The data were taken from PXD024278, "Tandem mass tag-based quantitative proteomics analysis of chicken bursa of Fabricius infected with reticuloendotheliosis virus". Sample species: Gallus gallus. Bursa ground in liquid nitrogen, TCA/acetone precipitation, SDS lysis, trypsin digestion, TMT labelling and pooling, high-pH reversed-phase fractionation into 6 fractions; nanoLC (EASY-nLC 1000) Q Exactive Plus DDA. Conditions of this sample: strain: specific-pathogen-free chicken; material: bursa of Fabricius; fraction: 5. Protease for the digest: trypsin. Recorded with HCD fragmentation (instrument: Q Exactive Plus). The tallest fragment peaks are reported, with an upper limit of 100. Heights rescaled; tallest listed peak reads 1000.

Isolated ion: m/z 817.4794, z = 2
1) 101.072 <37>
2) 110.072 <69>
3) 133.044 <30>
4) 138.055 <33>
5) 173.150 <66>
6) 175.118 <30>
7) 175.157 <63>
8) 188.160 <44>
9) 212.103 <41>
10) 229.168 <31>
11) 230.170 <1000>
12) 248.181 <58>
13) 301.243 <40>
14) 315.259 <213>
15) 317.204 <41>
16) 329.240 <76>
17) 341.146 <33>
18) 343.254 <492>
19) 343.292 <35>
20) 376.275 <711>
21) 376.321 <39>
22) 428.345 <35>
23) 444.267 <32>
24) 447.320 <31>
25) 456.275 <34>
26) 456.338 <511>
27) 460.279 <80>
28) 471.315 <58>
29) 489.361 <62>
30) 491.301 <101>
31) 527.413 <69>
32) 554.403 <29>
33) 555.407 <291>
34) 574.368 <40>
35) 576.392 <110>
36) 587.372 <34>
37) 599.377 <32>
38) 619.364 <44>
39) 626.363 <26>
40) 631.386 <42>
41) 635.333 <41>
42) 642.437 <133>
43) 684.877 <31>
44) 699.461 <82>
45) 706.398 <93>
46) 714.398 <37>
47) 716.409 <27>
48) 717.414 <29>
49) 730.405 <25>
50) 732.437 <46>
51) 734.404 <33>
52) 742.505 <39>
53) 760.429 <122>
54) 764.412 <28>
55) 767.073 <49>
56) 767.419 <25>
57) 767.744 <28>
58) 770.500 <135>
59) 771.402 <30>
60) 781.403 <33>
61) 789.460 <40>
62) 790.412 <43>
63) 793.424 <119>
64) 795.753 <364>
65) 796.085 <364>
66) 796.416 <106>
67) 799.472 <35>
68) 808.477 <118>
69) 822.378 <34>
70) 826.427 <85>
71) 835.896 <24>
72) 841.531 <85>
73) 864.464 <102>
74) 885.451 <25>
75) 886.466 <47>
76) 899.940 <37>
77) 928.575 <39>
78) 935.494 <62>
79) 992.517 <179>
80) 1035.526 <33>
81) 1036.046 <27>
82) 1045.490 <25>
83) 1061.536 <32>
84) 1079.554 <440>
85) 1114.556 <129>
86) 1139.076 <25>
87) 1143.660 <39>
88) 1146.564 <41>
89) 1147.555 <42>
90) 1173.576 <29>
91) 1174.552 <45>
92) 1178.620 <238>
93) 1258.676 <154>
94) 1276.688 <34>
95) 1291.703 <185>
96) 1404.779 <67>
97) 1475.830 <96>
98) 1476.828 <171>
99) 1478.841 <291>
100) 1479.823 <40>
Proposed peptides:
- (tmt)-LLVSGAASSQDK(tmt), 99%
Modified residues: a TMT 6/10/11-plex tag on the N-terminus and a TMT 6/10/11-plex tag on K12; Cleavages seen: 11 of 11; Protein match: Talin 2 (TLN2, A0A8V0ZT95); Species: Gallus gallus; Order taken from the database: none
Assignments: 376.275 is y1, 491.301 is y2, 619.364 is y3, 706.398 is y4, 793.424 is y5, 864.464 is y6, 935.494 is y7, 992.517 is y8, 1079.554 is y9, 1178.620 is y10, 1291.703 is y11, 343.254 is b1, 456.338 is b2, 555.407 is b3, 642.437 is b4, 699.461 is b5, 770.500 is b6, 841.531 is b7, 928.575 is b8, 1143.660 is b10, 1258.676 is b11, 1061.536 is y9-18, 315.259 is a1, 428.345 is a2, 527.413 is a3, 742.505 is a6, 808.477 is p-18^2+, 101.072 is imm. Q, 230.170 is cleaved tag